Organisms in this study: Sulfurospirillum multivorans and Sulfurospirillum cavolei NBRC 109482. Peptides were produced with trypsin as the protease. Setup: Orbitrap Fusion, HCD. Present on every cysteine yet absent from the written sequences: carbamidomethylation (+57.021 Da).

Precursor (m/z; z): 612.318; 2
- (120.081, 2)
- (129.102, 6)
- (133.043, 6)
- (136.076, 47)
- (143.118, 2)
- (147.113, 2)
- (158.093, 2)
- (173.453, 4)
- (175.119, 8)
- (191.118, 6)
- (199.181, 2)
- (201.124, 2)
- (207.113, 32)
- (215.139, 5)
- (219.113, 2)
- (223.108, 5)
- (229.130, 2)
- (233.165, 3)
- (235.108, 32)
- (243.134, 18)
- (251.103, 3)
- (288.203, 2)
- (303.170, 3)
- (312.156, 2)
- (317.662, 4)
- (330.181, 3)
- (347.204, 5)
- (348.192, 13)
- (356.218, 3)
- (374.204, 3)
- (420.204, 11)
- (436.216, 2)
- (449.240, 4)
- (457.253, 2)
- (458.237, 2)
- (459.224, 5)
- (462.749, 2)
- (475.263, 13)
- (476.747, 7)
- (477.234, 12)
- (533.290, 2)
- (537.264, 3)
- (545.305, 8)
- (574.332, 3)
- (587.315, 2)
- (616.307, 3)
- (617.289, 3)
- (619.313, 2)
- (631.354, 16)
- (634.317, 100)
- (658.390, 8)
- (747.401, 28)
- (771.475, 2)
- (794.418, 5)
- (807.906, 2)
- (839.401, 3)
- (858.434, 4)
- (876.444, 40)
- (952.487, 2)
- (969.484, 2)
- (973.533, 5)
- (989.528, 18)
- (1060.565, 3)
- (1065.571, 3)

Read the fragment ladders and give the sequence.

A neutral mass of 1222.621 Da follows from the precursor at m/z 612.318 with charge 2+.

y series, C-terminal end first, starting from the mass of water plus a proton (19.018):
y1 175.119: +156.101 = R
y? 436.216: +261.097 = a gap that could be C(+57.02) + T, or F + N, or M(+15.99) + N
y? 537.264: +101.048 = T
y? 634.317: +97.053 = P
y? 747.401: +113.084 = L/I
y? 876.444: +129.043 = E
y? 989.528: +113.084 = L/I
What is left from the last y ion to MH+: 234.10 = a gap that could be A + Y, or F + S, or H + P

Start at 1.007 (a proton) and follow the b series from the N-terminus:
b2 235.108: +234.101 = a gap that could be A + Y, or F + S, or H + P
b3 348.192: +113.084 = L/I
b4 477.234: +129.042 = E

Reading, N- to C-terminus: {234.101}LELPT{261.097}R (unresolved stretches are given as masses). Read L as L or I.

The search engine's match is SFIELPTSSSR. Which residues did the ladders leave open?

SF accounts for the 234.101 gap (calc. 234.100).
SSS accounts for the 261.097 gap (calc. 261.096).
Peptide mass: 1222.619 Da (calculated).

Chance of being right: 99%
Annotated peaks: 120.081: immonium F | 158.093: y1-NH3 | 175.119: y1 | 207.113: a2 | 215.139: internal IE-CO | 235.108: b2 | 243.134: internal IE | 317.662: y6²⁺ | 330.181: b3-H2O | 348.192: b3 | 356.218: internal IEL | 374.204: y7²⁺ | 436.216: y4 | 449.240: a4 | 459.224: b4-H2O | 477.234: b4 | 537.264: y5 | 616.307: y6-H2O | 617.289: y6-NH3 | 634.317: y6 | 747.401: y7 | 858.434: y8-H2O | 876.444: y8 | 989.528: y9
Likely also present: STRIEHDLIGDKEISNECYYGVQTAR (5+), giving 347.204: y3 | 475.263: y4 | 574.332: y5 | 587.315: b5 | 631.354: y6 | 794.418: y7 | 839.401: b7 | 952.487: b8 | 1065.571: b9